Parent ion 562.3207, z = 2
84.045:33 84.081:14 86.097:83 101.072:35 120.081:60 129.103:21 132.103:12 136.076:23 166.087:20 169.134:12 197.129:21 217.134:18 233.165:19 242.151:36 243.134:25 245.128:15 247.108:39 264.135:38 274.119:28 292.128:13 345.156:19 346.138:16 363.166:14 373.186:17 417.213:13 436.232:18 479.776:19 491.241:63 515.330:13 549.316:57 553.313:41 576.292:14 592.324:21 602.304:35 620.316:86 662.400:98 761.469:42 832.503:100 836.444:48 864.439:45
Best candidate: QYAVLLNRF
Probability correct: 99%
Close rivals: none
Modified residues: none; Theoretical neutral mass: 1122.6186 Da; Error: +7.4 ppm; Intensity explained: 56%; Bond coverage: 6 of 8; Precursor neutral mass: 1122.627 Da
Annotated peaks: 166.087 [y1]; 436.232 [y3]; 549.316 [y4]; 662.400 [y5]; 761.469 [y6]; 832.503 [y7]; 292.128 [b2]; 363.166 [b3]; 479.776 [b8^2]; 274.119 [b2-18]; 345.156 [b3-18]; 346.138 [b3-17]; 101.072 [a1]; 264.135 [a2]; 553.313 [prec-18^2]; 84.045 [imm Q-17]; 86.097 [imm L/I]; 120.081 [imm F]; 136.076 [imm Y]

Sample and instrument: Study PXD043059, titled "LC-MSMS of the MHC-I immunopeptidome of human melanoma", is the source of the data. Sample: Homo sapiens. Recorded for this sample: extract: MHC class I immunoprecipitated peptides. No enzymatic digestion preceded the measurement of these peptides. Measurements were performed with orbitrap as the instrument.